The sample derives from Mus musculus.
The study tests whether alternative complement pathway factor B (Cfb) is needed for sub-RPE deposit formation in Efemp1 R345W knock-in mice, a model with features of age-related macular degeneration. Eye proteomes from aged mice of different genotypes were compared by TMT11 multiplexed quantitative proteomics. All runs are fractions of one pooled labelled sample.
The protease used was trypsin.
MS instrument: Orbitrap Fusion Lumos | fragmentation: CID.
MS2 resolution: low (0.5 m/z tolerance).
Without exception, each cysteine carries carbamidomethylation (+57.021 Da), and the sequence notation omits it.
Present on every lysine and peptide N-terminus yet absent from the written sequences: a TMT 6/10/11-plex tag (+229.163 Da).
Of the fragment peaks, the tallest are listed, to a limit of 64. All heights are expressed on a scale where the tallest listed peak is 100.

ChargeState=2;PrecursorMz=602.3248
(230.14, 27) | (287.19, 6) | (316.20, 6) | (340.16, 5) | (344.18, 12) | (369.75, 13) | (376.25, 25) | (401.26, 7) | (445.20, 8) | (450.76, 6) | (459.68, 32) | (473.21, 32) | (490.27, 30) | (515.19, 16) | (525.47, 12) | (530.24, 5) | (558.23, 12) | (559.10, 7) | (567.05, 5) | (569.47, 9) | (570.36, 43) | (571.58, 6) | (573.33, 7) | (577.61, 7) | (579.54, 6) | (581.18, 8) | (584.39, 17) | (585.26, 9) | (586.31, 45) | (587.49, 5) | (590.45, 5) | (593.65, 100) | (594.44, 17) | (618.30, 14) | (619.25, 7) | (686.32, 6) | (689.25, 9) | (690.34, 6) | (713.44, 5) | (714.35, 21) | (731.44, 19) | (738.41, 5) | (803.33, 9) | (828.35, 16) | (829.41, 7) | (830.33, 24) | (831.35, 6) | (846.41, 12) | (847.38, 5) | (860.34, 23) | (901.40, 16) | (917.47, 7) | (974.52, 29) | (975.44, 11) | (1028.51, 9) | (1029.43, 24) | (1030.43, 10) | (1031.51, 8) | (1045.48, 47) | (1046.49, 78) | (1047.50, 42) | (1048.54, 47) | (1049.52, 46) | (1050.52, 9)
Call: NGNAPFAQR
Match probability: 99%
Modifications: only the fixed ones
Formula: C49[13C]4H83N16[15N]O15
Precursor mass error: -0.7 ppm
Matched intensity: 31%
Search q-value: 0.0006
Protein match: Cytochrome c oxidase assembly factor 3 homolog, mitochondrial (Coa3, Q9D2R6)
Species: Mus musculus
Neutral mass: 1202.635 Da
Residues the ladder does not order: P5-F6
Fragment ions: y5 at 618.30; y6 +A at 689.25; y7 +N at 803.33; y8 +G at 860.34; b1 +N at 344.18; b2 +G at 401.26; b3 +N at 515.19; b4 +A at 586.31; b6 +PF at 830.33; b7 +A at 901.40; b8 +Q at 1029.43; a1 at 316.20; a4 at 558.23; prec-H2O 2+ at 593.65; b4 isotope at 587.49; y5 isotope at 619.25; b6 isotope at 831.35; b8 isotope at 1030.43